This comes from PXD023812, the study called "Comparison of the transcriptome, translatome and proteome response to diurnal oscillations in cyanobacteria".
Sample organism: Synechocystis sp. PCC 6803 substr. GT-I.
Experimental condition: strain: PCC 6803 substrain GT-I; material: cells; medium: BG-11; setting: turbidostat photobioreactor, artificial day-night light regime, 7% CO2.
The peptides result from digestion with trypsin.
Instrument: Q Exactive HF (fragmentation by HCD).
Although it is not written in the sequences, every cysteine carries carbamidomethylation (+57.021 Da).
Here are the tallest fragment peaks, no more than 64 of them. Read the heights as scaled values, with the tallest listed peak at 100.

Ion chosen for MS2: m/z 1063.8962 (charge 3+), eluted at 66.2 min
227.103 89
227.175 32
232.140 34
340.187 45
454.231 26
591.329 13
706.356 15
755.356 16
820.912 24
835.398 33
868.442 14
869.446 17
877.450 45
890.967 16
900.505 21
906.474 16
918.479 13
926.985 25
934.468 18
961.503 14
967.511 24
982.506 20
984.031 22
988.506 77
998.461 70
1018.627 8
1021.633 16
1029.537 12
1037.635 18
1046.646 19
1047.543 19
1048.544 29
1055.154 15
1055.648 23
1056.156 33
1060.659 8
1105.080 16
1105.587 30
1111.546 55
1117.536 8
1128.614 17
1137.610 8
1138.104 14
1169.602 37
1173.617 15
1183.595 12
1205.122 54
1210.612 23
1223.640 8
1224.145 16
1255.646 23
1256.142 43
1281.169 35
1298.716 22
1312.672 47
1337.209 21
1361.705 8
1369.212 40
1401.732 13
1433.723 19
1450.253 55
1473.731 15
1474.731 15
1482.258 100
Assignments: [(227.175, "b2"), (232.140, "y2"), (340.187, "int LPE"), (454.231, "int PELN"), (591.329, "y5"), (706.356, "y6"), (835.398, "y7"), (890.967, "y15^2"), (934.468, "y8-CH4SO"), (988.506, "y26^3"), (998.461, "y8"), (1047.543, "y9-CH4SO"), (1048.544, "y18^2"), (1105.080, "y19^2"), (1105.587, "y19^2 isotope"), (1111.546, "y9"), (1137.610, "y20-CH4SO^2"), (1138.104, "y20-CH4SO^2 isotope"), (1169.602, "y20^2"), (1205.122, "y21^2"), (1210.612, "y10"), (1223.640, "y22-CH4SO^2"), (1224.145, "y22-CH4SO^2 isotope"), (1255.646, "y22^2"), (1256.142, "y22^2 isotope"), (1312.672, "y23^2"), (1337.209, "y24-CH4SO^2"), (1369.212, "y24^2"), (1401.732, "y25-CH4SO^2"), (1433.723, "y25^2"), (1450.253, "y26-CH4SO^2"), (1473.731, "y26-NH3^2"), (1482.258, "y26^2")]
Likeliest peptide: ILPELNTAEISLDRETALVLYEDM[+15.9949]VLGR
Confidence: 99%
Alternatives: none
Modified residues: oxidation on M24 | Molecular formula: C140H233N35O47S | Theoretical neutral mass: 3188.6639 Da | Error: +0.9 ppm | Explained intensity: 62% | Bonds covered: 17 of 27 | Species: Synechocystis sp. | Measured neutral mass: 3188.667 Da